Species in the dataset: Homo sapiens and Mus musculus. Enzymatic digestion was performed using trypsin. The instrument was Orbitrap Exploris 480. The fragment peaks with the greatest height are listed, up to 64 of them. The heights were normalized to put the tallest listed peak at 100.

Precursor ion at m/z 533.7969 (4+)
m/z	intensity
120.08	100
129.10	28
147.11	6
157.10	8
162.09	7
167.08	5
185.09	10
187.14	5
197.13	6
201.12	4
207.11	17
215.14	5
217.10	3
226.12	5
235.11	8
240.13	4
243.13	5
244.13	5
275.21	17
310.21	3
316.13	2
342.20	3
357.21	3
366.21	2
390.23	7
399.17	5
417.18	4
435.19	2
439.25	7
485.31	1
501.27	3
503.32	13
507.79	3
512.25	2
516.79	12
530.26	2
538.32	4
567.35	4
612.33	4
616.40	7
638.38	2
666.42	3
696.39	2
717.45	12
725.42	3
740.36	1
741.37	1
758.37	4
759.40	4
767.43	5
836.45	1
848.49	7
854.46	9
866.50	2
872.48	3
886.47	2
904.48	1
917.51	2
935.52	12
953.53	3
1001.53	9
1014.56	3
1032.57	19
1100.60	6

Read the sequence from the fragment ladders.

With m/z 533.7969 and charge 4+, the precursor has a neutral mass of 2131.158 Da.

Starting from water plus a proton (19.018), the y series reads from the C-terminus:
y1 147.11: +128.09 = K
y2 275.21: +128.10 = K
y3 390.23: +115.02 = D
y4 503.32: +113.09 = L/I
y5 616.40: +113.08 = L/I
y6 717.45: +101.05 = T
y7 848.49: +131.04 = M
y8 935.52: +87.03 = S
y9 1032.57: +97.05 = P
Difference between MH+ and the last y ion: 1099.60 = a gap (residues unknown)

Reading from the N-terminal end, the b series starts at a proton (1.007):
b2 235.11: +234.10 = tentatively A + Y, or F + S, or H + P, order unknown
b4 435.19: +200.08 = tentatively A + E, order unknown
b(n) 759.40: +324.21 = a gap (residues unknown)
b(n) 872.48: +113.08 = L/I
b(n) 1001.53: +129.05 = E
b(n) 1100.60: +99.07 = V

The steps fix <234.10><200.08><324.21>LEVPSMTLLDKK, where a mass stands for residues that they leave open. Mass does not tell L from I, so L stands for either.

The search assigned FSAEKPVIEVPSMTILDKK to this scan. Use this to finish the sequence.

234.10 Da is FS, whose residues add up to 234.100.
200.08 Da is AE, whose residues add up to 200.080.
324.21 Da is KPV, whose residues add up to 324.216.
Calculated mass 2131.160 Da; observed 2131.158 Da.

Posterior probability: 0.99
Marked peaks: 120.08 imm(F); 129.10 y1-18; 147.11 y1; 157.10 int(PS-28); 167.08 int(PS-18); 185.09 int(PS); 187.14 int(TI-28); 197.13 int(PV); 207.11 a2; 215.14 int(TI); 217.10 b2-18; 235.11 b2; 243.13 int(IE); 244.13 int(DK); 275.21 y2; 310.21 int(PVI); 316.13 int(PSM); 342.20 int(VIE); 357.21 int(LDK); 390.23 y3; 417.18 b4-18; 435.19 b4; 439.25 int(PVIE); 485.31 y4-18; 501.27 b9^2+; 503.32 y4; 507.79 y9-18^2+; 516.79 y9^2+; 530.26 int(PSMTI); 538.32 int(PVIEV); 616.40 y5; 717.45 y6; 759.40 b7; 848.49 y7; 872.48 b8; 917.51 y8-18; 935.52 y8; 1001.53 b9; 1014.56 y9-18; 1032.57 y9; 1100.60 b10